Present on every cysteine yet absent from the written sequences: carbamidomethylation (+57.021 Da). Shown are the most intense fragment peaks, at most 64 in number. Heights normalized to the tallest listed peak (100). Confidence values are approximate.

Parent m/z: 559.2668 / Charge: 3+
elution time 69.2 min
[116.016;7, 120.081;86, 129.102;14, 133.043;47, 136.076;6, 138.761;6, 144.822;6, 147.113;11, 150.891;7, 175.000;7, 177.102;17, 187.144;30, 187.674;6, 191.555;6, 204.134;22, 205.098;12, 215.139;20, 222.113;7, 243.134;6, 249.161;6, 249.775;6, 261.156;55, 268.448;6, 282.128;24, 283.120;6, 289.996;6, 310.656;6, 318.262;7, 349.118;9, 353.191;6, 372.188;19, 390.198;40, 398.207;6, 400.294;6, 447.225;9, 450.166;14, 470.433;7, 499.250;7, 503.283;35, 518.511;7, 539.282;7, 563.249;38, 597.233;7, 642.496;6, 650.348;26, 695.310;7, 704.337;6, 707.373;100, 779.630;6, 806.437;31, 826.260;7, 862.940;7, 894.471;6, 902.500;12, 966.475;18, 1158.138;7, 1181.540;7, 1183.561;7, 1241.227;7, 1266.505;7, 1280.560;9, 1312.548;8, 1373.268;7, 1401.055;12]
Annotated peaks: 147.113 [y1], 204.134 [y2], 261.156 [y3], 390.198 [y4], 503.283 [y5], 650.348 [y6], 707.373 [y7], 806.437 [y8], 966.475 [y9], 215.139 [b2], 563.249 [b5], 129.102 [y1-H2O], 372.188 [y4-H2O], 398.207 [b4-H2O], 499.250 [b5-CH4SO], 187.144 [a2], 177.102 [internal GF-CO], 205.098 [internal GF], 243.134 [internal LE], 349.118 [internal SNM(ox)], 447.225 [internal GFLE], 450.166 [internal TSNM(ox)], 120.081 [immonium F], 133.043 [immonium C(cam)]
Call: ITSNM(ox)FCVGFLEGGK, 75%; else ITNSM(ox)FCVGFLEGGK, 15%
Different peptides fit this precursor.

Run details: Organism: Homo sapiens. The sample: clinical group: histologically normal; time: adult; material: pancreas; extract: basic reversed-phase peptide fractionation; method: basic reversed-phase fractionation, LTQ Orbitrap Elite; fraction: 06. The digestion used trypsin. Peptides were fragmented with HCD.